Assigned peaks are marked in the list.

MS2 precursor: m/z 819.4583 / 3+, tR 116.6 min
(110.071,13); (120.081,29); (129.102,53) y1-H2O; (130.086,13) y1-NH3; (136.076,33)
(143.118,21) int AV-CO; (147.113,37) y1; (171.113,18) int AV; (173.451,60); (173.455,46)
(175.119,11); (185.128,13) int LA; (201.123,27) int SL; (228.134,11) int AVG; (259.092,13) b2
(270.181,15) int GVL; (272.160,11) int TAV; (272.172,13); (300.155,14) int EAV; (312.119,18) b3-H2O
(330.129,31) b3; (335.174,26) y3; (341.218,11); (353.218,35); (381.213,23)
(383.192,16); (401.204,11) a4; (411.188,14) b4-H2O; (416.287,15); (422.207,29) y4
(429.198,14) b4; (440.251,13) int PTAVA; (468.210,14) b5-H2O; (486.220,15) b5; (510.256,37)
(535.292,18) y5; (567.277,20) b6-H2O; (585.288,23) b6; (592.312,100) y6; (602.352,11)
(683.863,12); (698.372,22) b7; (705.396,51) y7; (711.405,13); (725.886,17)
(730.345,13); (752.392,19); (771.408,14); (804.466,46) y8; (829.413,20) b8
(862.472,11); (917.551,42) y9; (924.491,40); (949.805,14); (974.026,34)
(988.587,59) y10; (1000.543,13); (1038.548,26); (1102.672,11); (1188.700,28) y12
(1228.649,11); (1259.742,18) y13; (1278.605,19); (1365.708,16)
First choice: EEAVGVLMPTAVASLALVLGLSGMK
Match confidence: 0.99
Other possibilities: none
Mods: none
Error: +4.1 ppm
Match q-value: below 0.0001
Source protein: Bifunctional protein Aas (SMUL_2340, A0AA86E397)
Protein positions: 255-279
Residues whose order the peaks leave open: P9-V12, S14-L15, G23-M24

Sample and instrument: The study's record names Sulfurospirillum multivorans and Sulfurospirillum cavolei NBRC 109482. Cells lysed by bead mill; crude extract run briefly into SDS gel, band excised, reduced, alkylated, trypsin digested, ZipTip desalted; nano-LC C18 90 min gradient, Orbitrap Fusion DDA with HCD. Sample details: material: cells; extract: crude extract, short SDS gel cleanup. Digestion enzyme: trypsin. Instrument: Orbitrap Fusion (fragmentation by HCD).